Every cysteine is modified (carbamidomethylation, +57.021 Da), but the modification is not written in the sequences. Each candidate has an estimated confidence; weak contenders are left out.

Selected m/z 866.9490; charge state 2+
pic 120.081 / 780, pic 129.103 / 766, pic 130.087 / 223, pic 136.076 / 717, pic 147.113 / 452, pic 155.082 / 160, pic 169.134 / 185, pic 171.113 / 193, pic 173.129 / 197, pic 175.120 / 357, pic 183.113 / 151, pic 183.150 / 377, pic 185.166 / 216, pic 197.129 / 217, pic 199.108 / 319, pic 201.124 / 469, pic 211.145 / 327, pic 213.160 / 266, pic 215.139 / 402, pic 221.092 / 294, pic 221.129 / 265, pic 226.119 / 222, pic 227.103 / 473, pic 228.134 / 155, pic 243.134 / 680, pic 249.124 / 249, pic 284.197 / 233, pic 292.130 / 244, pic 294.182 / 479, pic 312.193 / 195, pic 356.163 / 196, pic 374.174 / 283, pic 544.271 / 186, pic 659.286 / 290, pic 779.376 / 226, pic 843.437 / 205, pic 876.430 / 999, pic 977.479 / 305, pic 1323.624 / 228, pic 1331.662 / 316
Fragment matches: 147.113 y1, 779.376 y7, 876.430 y8, 977.479 y9, 243.134 b2, 374.174 b3, 129.103 y1-H2O, 130.087 y1-NH3, 201.124 y2-NH3, 356.163 b3-H2O, 215.139 a2, 284.197 internal VAL, 659.286 internal PPAMFD, 120.081 imm F
Rank 1: ELMVALVTPPAMFDAK
Reliability: high
Next best: -
Molecular formula: C79H129N17O22S2
Precursor mass error: -6.1 ppm
Share of listed intensity explained: 47%
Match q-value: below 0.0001
Source protein: Annexin (ANXA3, A0ABI7Z9A7)
Protein's organism: Felis catus
Order taken from the database: E1-L2, V4-V7, P10-A15

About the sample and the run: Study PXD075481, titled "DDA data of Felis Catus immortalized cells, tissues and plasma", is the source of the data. Sample species: Felis catus. Tissue homogenized in 8 M urea, reduced (TCEP), alkylated (iodoacetamide), trypsin digested, C18 cleaned; nanoLC DDA on Q Exactive HF, mostly 4 h gradients, three replicate runs per tissue. The sample: material: brain tissue; health: healthy. The digest was prepared with trypsin. The spectra come from Q Exactive HF, and fragmentation was by HCD.